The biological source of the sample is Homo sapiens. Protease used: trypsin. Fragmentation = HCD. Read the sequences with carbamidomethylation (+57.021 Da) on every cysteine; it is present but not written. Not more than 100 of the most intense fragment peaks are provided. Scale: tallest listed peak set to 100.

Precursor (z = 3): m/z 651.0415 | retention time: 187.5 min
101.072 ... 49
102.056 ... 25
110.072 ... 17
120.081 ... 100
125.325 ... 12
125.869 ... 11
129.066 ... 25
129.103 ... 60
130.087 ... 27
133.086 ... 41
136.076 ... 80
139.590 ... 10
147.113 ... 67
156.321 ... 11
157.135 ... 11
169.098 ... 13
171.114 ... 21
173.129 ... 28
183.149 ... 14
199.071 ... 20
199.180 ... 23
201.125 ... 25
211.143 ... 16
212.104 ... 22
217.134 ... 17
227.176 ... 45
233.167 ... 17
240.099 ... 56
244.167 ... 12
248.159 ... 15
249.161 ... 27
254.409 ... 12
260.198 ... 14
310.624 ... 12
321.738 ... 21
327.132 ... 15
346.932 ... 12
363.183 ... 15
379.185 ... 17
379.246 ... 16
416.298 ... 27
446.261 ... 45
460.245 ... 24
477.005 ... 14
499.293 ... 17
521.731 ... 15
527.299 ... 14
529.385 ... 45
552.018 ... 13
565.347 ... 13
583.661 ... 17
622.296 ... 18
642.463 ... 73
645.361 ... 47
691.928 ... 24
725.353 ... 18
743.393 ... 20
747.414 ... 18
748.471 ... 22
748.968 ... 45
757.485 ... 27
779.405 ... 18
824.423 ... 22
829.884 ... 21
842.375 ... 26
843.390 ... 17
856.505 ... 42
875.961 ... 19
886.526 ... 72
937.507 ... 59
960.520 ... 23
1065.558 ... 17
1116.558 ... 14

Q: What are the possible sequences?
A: (-17.03)-QQSELRVLQEDILLRK, 99%

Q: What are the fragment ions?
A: 101.072 [imm(Q)]; 102.056 [imm(E)]; 129.103 [y(1)-H2O]; 130.087 [y(1)-NH3]; 147.113 [y(1)]; 212.104 [a(2)]; 240.099 [b(2)]; 321.738 [y(5)++]; 327.132 [b(3)]; 363.183 [b(6)++]; 379.246 [y(6)++]; 416.298 [y(3)]; 460.245 [b(8)-H2O++]; 499.293 [y(8)-NH3++]; 529.385 [y(4)]; 642.463 [y(5)]; 645.361 [p-NH3+++]; 691.928 [y(11)++]; 725.353 [b(6)]; 748.471 [y(12)++]; 757.485 [y(6)]; 824.423 [b(7)]; 856.505 [y(14)++]; 886.526 [y(7)]; 937.507 [b(8)]; 1065.558 [b(9)]

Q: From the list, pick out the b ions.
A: b2, b3, b6, b7, b8 and b9.

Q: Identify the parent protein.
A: Dystonin (DST, Q03001), residues 5649 to 5664.

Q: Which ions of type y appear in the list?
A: y1, y3, y4, y5, y6, y7, y11, y12 and y14.

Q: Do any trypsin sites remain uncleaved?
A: 2, located after R6 and R15.